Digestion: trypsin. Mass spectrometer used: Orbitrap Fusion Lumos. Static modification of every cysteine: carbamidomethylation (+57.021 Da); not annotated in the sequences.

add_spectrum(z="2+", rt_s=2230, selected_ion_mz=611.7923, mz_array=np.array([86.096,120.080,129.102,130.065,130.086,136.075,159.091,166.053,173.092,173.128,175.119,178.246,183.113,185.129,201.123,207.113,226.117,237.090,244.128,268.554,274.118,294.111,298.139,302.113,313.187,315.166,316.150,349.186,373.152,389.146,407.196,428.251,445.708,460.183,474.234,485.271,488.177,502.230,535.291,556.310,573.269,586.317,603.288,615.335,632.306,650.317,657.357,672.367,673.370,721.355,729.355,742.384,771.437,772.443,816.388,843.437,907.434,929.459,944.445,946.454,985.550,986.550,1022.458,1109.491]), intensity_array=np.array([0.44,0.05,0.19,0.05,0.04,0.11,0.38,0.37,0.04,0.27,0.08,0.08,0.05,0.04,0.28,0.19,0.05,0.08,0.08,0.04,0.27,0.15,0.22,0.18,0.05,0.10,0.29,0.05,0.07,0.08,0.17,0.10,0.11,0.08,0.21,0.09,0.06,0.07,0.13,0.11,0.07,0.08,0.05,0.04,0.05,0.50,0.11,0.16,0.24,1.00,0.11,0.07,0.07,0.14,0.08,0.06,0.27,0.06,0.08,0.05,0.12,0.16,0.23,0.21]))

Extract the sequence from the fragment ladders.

The neutral mass calculated from the precursor m/z 611.7923 and charge 2+ is 1221.570 Da.

We read the y series from the C-terminus, starting from water plus a proton (19.018):
y1 166.053: +147.035 = M(+15.99)
y2 237.090: +71.037 = A
y3 294.111: +57.021 = G
y4 407.196: +113.085 = L/I
y5 535.291: +128.095 = K
y6 650.317: +115.026 = D
y7 721.355: +71.038 = A
y8 907.434: +186.079 = W
y9 1022.458: +115.024 = D
y10 1109.491: +87.033 = S
Step from the last y ion to MH+: 113.09 = L/I

The b-ion series, read from the N-terminus, with a start of 1.007 (one proton):
b2 201.123: +200.116 = a gap that may be L/I + S, or T + V (this step gives no order)
b3 316.150: +115.027 = D
b4 502.230: +186.080 = W
b5 573.269: +71.039 = A
b7 816.388: +243.119 = a gap that may be D + K, or G + W, or R + S (this step gives no order)

Peptide matched to the spectrum: LSDWADKIGAM(+15.99), computed mass 1221.570 Da. These steps cannot tell L from I.

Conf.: very strong
Peak identities:
* 721.355 = y7
* 650.317 = y6
* 86.096 = imm(L/I)
* 159.091 = imm(W)
* 166.053 = y1
* 316.150 = b3
* 201.123 = b2
* 274.118 = internal DW-CO
* 907.434 = y8
* 173.128 = a2
* 1022.458 = y9
* 298.139 = b3-H2O
* 474.234 = a4
* 1109.491 = y10
* 302.113 = internal DW
* 407.196 = y4
* 294.111 = y3
* 535.291 = y5
* 445.708 = y8-NH3++
* 657.357 = y7-CH4SO
* 428.251 = internal ADKI
* 315.166 = internal ADK
* 816.388 = b7
* 244.128 = internal DK
* 586.317 = y6-CH4SO
* 237.090 = y2
* 389.146 = internal SDW
* 460.183 = internal SDWA
* 373.152 = internal DWA
* 573.269 = b5
* 502.230 = b4
* 843.437 = y8-CH4SO
* 488.177 = internal DWAD
* 632.306 = y6-H2O
* 183.113 = b2-H2O
* 173.092 = y2-CH4SO